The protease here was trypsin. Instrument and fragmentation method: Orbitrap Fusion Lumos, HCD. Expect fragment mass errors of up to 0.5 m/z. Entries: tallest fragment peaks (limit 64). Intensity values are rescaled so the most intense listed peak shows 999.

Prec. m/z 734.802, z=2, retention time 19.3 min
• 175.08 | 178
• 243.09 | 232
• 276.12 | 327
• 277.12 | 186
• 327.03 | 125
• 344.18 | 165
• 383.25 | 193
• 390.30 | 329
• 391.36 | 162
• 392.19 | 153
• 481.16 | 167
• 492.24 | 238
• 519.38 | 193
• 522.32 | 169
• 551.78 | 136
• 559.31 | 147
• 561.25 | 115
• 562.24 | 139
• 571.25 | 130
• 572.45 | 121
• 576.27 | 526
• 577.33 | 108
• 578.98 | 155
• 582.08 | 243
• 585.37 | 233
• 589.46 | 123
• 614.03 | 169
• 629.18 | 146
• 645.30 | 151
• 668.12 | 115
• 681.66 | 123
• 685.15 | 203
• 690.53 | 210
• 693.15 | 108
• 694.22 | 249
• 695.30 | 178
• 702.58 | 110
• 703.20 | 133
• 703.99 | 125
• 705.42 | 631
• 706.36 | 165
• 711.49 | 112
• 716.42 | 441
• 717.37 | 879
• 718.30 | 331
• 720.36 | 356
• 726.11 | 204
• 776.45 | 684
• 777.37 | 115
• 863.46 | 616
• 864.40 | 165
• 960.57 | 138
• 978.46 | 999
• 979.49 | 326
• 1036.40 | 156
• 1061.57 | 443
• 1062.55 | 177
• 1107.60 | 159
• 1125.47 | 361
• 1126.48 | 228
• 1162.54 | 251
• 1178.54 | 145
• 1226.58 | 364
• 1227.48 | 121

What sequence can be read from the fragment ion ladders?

Neutral precursor mass: 1467.589 Da, from m/z 734.802 at charge 2+.

From a start of water plus a proton (19.018), the y ions read from the C-terminal end:
y1 175.08: +156.06 = R
y3 390.30: +215.22 = perhaps K/Q + S, or N + T (order unknown)
y4 519.38: +129.08 = E
y5 576.27: +56.89 = G
y6 705.42: +129.15 = E
y7 776.45: +71.03 = A
y8 863.46: +87.01 = S
y9 978.46: +115.00 = D
y10 1125.47: +147.01 = tentatively F, or M(+15.99)
y11 1226.58: +101.11 = T
What is left from the last y ion to MH+: 242.02 = perhaps E + L/I, or K/Q + N (order unknown)

The b series goes from the N-terminus, and its starting value is a proton (1.007):
b? 243.09: +242.08 = perhaps E + L/I, or K/Q + N (order unknown)
b? 344.18: +101.09 = T

Together the steps give <242.08>T<147.01>DSAEGE<215.22>R, with each open stretch written as its mass.

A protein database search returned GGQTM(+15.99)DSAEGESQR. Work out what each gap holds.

242.08 Da is GGQ, whose residues add up to 242.102.
147.01 Da is M(+15.99), whose residues add up to 147.035.
215.22 Da is SQ, whose residues add up to 215.091.
Total: 1467.590 Da calculated, 1467.589 Da from the precursor.

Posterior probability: 0.99
Peak annotations: {"175.08": "y1", "243.09": "b3", "344.18": "b4", "390.30": "y3", "519.38": "y4", "559.31": "y5-NH3", "576.27": "y5", "577.33": "y5 M+1", "614.03": "y11++", "705.42": "y6", "726.11": "parent-H2O++", "776.45": "y7", "777.37": "y7 M+1", "863.46": "y8", "864.40": "y8 M+1", "978.46": "y9", "979.49": "y9 M+1", "1125.47": "y10", "1126.48": "y10 M+1", "1226.58": "y11", "1227.48": "y11 M+1"}